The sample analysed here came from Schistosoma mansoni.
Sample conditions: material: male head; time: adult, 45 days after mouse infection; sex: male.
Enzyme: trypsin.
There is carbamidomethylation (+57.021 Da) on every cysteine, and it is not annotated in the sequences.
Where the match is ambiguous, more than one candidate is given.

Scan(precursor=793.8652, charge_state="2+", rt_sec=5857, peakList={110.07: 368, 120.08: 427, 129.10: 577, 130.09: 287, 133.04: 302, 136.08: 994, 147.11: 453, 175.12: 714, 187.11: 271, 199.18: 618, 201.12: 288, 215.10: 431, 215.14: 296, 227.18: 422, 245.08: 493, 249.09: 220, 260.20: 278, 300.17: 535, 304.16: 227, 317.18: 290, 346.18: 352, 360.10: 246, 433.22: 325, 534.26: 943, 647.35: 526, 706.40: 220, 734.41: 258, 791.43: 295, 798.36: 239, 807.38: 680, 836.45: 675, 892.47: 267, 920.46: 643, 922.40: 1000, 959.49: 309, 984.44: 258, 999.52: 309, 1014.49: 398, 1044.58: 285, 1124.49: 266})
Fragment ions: y1 +K 147.11 | y2 +I 260.20 | y8 836.45 | y9 +Y 999.52 | b2 +VD 215.10 | y1-H2O 129.10 | y1-NH3 130.09 | a2 187.11 | int(DED) 360.10 | imm. Y 136.08
Call: VDEDEYGGYGEIIK
Reliability: very likely, 90%
Alternatives: nothing close
Theoretical neutral mass: 1585.7148 Da
Mass error: +0.7 ppm
Backbone bonds with an ion: 5 of 13
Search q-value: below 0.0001
Protein match: TPR_REGION domain-containing protein (A0AA82MT47)
Protein positions: 85-98
Protein's organism: Schistosoma mansoni
Measured neutral mass: 1585.716 Da